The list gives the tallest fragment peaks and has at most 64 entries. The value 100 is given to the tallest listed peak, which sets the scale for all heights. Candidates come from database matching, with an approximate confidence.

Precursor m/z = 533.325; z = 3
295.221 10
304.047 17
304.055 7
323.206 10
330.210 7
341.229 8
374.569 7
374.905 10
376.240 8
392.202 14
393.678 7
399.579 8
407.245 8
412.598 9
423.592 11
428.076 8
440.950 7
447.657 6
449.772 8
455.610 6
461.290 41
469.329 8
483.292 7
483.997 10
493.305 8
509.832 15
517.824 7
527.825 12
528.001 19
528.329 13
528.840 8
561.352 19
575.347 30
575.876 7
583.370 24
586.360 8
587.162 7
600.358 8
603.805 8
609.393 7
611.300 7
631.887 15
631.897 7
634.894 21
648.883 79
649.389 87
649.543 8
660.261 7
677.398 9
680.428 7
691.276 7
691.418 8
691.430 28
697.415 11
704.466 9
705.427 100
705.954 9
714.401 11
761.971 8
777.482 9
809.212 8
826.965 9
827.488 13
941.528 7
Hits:
1) AIRKNPPKMLFLLG: secure, 99%
Modified residues: none
Calculated monoisotopic mass: 1596.9538 Da
Matched intensity: 42%
Bonds covered: 9 of 13
From protein: NADH-ubiquinone oxidoreductase 75 kDa subunit, mitochondrial (Ndufs1, Q91VD9)
Taxon: Mus musculus
Neutral mass: 1596.953 Da
Residues the ladder does not order: A1-R3, K8-L10
Marked peaks: b3 (341.229) | int. MLF (392.202) | b4 (469.329) | b10^2 (575.347) | b5 (583.370) | b11^2 (648.883) | b11^2 iso1 (649.389) | b6 (680.428) | b12^2 (705.427) | int. PPKMLF (714.401) | b13^2 (761.971) | b7 (777.482)

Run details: The biological source of the sample is Mus musculus. Recorded for this sample: material: kidney; extract: endogenous peptide extract. The peptides were analyzed without enzymatic digestion. MS used: timsTOF HT.